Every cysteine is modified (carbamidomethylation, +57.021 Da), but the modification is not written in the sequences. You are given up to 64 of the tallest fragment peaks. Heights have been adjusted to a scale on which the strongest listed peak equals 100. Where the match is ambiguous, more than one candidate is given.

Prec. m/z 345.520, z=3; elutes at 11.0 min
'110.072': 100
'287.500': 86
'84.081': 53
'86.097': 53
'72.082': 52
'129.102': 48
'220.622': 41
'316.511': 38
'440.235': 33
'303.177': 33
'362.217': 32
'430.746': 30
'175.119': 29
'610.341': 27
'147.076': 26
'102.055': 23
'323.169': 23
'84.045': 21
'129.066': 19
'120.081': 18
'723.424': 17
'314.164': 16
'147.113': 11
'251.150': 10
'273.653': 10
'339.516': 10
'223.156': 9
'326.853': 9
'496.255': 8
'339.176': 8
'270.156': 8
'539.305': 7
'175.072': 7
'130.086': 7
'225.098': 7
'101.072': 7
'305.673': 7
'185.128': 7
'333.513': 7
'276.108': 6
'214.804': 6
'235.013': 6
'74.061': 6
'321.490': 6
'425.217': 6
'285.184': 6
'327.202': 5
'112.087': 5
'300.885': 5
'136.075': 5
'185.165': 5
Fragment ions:
- imm V, 72.082
- imm Q-NH3, 84.045
- imm L/I, 86.097
- imm Q, 101.072
- imm H, 110.072
- imm R-NH3, 112.087
- a_2, 147.076
- b_2, 175.072
- y_1, 175.119
- internal-LA, 185.128
- y_3++, 220.622
- internal-HL-CO, 223.156
- internal-SH, 225.098
- internal-HL, 251.150
- y_4++, 270.156
- y_7+++, 287.500
- y_2, 303.177
- y_5++, 305.673
- y_8+++, 316.511
- p-H2O+++, 339.516
- y_6++, 362.217
- b_4, 425.217
- y_7++, 430.746
- y_3, 440.235
- b_5, 496.255
- y_4, 539.305
- y_5, 610.341
- y_6, 723.424
Shortlist: {"SSHLAVHQR": "99%"}
Modifications: none
Formula: C43H71N17O13
Calculated monoisotopic mass: 1033.5417 Da
Bond coverage: 8 of 8
Precursor neutral mass: 1033.538 Da

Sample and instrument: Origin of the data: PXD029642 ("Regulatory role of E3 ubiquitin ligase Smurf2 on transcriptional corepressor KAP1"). This one is from Homo sapiens. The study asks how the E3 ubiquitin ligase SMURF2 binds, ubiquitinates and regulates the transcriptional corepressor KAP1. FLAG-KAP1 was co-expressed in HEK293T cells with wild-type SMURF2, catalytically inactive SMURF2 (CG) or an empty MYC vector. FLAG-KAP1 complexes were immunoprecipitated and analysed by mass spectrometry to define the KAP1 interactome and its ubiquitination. The sample: strain: HEK293T; material: cells; genotype: FLAG-KAP1 overexpression. The digesting enzyme was trypsin. The spectra come from Q Exactive, and fragmentation was by HCD.